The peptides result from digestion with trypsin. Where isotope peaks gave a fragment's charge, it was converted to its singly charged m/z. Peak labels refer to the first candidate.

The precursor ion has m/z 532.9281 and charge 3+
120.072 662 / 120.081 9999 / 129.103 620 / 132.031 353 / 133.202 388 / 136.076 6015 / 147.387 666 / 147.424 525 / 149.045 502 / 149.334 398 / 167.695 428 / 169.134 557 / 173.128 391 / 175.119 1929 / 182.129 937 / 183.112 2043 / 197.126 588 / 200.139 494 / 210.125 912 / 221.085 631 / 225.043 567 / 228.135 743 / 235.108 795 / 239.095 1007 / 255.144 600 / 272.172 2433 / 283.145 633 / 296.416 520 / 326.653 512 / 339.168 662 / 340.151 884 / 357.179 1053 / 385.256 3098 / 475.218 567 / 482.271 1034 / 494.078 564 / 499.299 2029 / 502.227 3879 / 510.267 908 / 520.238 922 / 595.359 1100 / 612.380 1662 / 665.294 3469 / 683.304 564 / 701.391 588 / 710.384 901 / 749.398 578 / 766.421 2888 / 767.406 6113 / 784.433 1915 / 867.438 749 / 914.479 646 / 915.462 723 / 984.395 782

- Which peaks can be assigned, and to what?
  y1 +R	175.119
y2 +P	272.172
y3 +L	385.256
y4 +N	499.299
y5 +L	612.380
y7 +GD	784.433
b3 +[Gln->pyro-Glu]-QVE	340.151
y2-NH3	255.144
y4-NH3	482.271
y5-NH3	595.359
y6-NH3	710.384
y7-H2O	766.421
y7-NH3	767.406
y8-NH3	914.479
a2	183.112
int(LN-CO)	200.139
int(LN)	228.135
immonium F	120.081
immonium Y	136.076

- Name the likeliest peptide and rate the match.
  [Gln->pyro-Glu]-QVEYYFGDLNLPR, probability 99%

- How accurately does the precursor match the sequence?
  Calculated m/z 532.9279 implies an error of +0.3 ppm.

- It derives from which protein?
  La protein homolog (LOC118273541, A0A2H1VAV5, Spodoptera frugiperda), residues 35 to 47 (other genes whose proteins hold it: 1).